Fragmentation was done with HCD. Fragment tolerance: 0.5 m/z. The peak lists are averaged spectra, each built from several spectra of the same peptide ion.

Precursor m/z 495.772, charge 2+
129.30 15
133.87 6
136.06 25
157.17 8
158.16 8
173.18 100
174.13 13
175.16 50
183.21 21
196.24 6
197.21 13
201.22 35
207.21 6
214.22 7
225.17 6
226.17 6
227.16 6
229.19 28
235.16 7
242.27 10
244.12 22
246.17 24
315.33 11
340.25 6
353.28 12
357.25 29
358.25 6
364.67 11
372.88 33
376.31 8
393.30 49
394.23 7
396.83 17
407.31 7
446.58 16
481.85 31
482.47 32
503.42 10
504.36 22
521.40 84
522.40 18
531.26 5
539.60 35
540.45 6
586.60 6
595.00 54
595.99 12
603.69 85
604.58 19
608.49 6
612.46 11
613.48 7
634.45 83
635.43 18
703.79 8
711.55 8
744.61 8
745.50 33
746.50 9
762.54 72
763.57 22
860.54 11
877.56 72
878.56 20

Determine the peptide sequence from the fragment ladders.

Neutral precursor mass: 989.529 Da, from m/z 495.772 at charge 2+.

y series, read from the C-terminus, beginning at water plus a proton (19.018):
y1 175.16: +156.14 = R
y2 246.17: +71.01 = A
y3 393.30: +147.13 = F
y4 521.40: +128.10 = K/Q
y5 634.45: +113.05 = L/I
y6 762.54: +128.09 = K/Q
y7 877.56: +115.02 = D
MH+ minus the last y ion: 112.98 = L/I

b series | from N-terminus | start H+ (1.007):
b2 229.19: +228.18 = a gap that fits D + L/I, or E + V, or M + P, or N + N (order open)
b3 357.25: +128.06 = K/Q
b(n) 745.50: +388.25 = a gap that this step does not resolve
Beyond the last b ion, up to the whole peptide (MH+, less water): 227.03 = a gap that fits A + R, or K/Q + V, or L/I + N (order open)

The peptide in the match is LDQLQFAR, at 989.529 Da by calculation. The mass differences alone cannot distinguish L from I or K from Q.

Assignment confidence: 0.99
Explained peaks:
y1-H2O	157.17
y1	175.16
a2	201.22
b2	229.19
y2	246.17
b3-NH3	340.25
b3	357.25
b3 M+1	358.25
y3-NH3	376.31
y3	393.30
y3 M+1	394.23
y4-NH3	504.36
y4	521.40
y4 M+1	522.40
y5	634.45
y5 M+1	635.43
b6	745.50
b6 M+1	746.50
y6	762.54
y6 M+1	763.57
y7-NH3	860.54
y7	877.56
y7 M+1	878.56